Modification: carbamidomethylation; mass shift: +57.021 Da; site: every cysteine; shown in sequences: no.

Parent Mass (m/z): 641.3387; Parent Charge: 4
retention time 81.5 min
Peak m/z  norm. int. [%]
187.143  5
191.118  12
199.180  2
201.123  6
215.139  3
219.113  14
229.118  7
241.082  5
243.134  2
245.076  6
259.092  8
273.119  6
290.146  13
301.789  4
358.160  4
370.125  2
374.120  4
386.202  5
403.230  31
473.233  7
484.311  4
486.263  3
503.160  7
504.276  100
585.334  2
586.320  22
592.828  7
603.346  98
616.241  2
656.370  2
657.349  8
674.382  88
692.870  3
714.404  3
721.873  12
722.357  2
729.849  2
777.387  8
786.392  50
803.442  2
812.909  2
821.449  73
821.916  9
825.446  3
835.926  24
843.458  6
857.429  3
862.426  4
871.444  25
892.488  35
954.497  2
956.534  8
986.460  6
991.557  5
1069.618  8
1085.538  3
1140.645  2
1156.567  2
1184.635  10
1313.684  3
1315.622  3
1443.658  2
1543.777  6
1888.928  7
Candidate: KQTDIKEILDEEEVAFAVTLDR (0.99)
Chemical formula: C112H184N28O40
Calculated monoisotopic mass: 2561.3225 Da
Mass error: +1.3 ppm
Share of listed intensity explained: 92%
Backbone bonds with an ion: 17 of 21
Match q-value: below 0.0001
Protein match: Alanine--tRNA ligase (ALA1, A0A8S8ZG11)
Taxon: Sordaria macrospora
Order not shown by the fragments: K1-D4, D21-R22
Assignments: 187.143 (internal TL-CO); 191.118 (internal AF-CO); 201.123 (internal VT); 215.139 (internal TL); 219.113 (internal AF); 229.118 (internal DI); 241.082 (internal EE-H2O); 243.134 (internal EI); 245.076 (internal DE); 259.092 (internal EE); 273.119 (y2-NH3); 290.146 (y2); 358.160 (internal LDE); 374.120 (internal DEE); 386.202 (y3-NH3); 403.230 (y3); 473.233 (b4); 484.311 (internal IKEI); 486.263 (y4-H2O); 503.160 (internal DEEE); 504.276 (y4); 585.334 (y5-H2O); 586.320 (b5); 592.828 (b10^2); 603.346 (y5); 656.370 (y6-H2O); 657.349 (b11^2); 674.382 (y6); 714.404 (b6); 721.873 (b12^2); 777.387 (b13-H2O^2); 786.392 (b13^2); 803.442 (y7-H2O); 821.449 (y7); 825.446 (b7-H2O); 835.926 (b14^2); 843.458 (b7); 871.444 (b15^2); 892.488 (y8); 956.534 (b8); 991.557 (y9); 1069.618 (b9); 1184.635 (b10); 1313.684 (b11); 1888.928 (b16)

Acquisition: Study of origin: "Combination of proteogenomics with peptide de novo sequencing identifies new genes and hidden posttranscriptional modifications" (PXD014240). The sample was obtained from Sordaria macrospora. Recorded for this sample: strain: R19027 (wild type); genotype: wild type; genome: PRJNA391581; material: mycelium; time: 7 days; medium: BMM liquid medium; method: trypsin digestion, pH 8. Peptides were produced with trypsin as the protease.